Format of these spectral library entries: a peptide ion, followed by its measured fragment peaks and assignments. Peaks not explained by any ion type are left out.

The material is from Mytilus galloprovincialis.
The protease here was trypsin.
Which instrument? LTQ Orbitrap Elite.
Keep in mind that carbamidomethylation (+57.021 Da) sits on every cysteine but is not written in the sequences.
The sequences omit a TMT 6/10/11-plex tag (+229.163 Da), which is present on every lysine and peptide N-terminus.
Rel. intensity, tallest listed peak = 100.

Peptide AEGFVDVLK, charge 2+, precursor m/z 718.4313
120.080 [7%] (imm. F)
230.170 [100%] (cleaved tag)
273.212 [11%] (a1+)
301.207 [17%] (b1+)
376.276 [34%] (y1+)
402.255 [8%] (a2+)
430.249 [19%] (b2+)
487.271 [13%] (b3+)
489.359 [17%] (y2+)
588.428 [15%] (y3+)
606.344 [15%] (a4+)
634.339 [26%] (b4+)
703.453 [8%] (y4+)
705.409 [4%] (a5+)
733.405 [8%] (b5+)
802.522 [2%] (y5+)
848.434 [72%] (b6+)
947.502 [13%] (b7+)
1006.606 [3%] (y7+)
1060.577 [5%] (b8+)
1135.646 [3%] (y8+)
Certainty: 0.99

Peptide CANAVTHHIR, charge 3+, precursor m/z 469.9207
110.071 [60%] (imm. H)
133.043 [3%] (imm. C(cam))
175.119 [32%] (y1+)
223.155 [17%] (int(HI-CO))
230.170 [29%] (cleaved tag)
239.115 [8%] (int(TH))
251.150 [15%] (int(HI))
288.203 [18%] (y2+)
358.162 [5%] (int(THH-H2O))
362.208 [10%] (a1+)
376.172 [6%] (int(THH))
390.201 [38%] (b1+)
408.236 [20%] (y3-NH3+)
425.262 [38%] (y3+)
433.245 [6%] (a2+)
461.237 [25%] (b2+)
545.295 [6%] (y4-NH3+)
547.286 [22%] (a3+)
562.321 [22%] (y4+)
575.282 [100%] (b3+)
618.323 [27%] (a4+)
646.319 [45%] (b4+)
663.369 [40%] (y5+)
745.385 [6%] (b5+)
Certainty: 0.99

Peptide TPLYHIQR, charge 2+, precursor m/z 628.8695
110.071 [92%] (imm. H)
112.087 [3%] (imm. R-NH3)
136.076 [16%] (imm. Y)
158.093 [5%] (y1-NH3+)
175.119 [46%] (y1+)
230.170 [100%] (cleaved tag)
286.151 [16%] (y2-NH3+)
303.178 [17%] (y2+)
303.223 [45%] (a1+)
331.218 [48%] (b1+)
374.207 [14%] (int(PLY))
379.209 [6%] (int(HIQ))
399.235 [5%] (y3-NH3+)
414.214 [20%] (int(LYH))
416.261 [14%] (y3+)
511.267 [32%] (int(PLYH))
513.360 [15%] (a3+)
536.294 [21%] (y4-NH3+)
541.355 [52%] (b3+)
542.273 [3%] (int(YHIQ))
553.321 [19%] (y4+)
624.351 [13%] (int(PLYHI))
676.423 [27%] (a4+)
699.358 [7%] (y5-NH3+)
704.418 [80%] (b4+)
716.384 [18%] (y5+)
752.409 [7%] (int(PLYHIQ))
813.484 [11%] (a5+)
829.468 [11%] (y6+)
841.477 [20%] (b5+)
909.495 [16%] (y7-NH3+)
926.520 [65%] (y7+)
1256.731 [12%] (precursor+)
Certainty: 0.99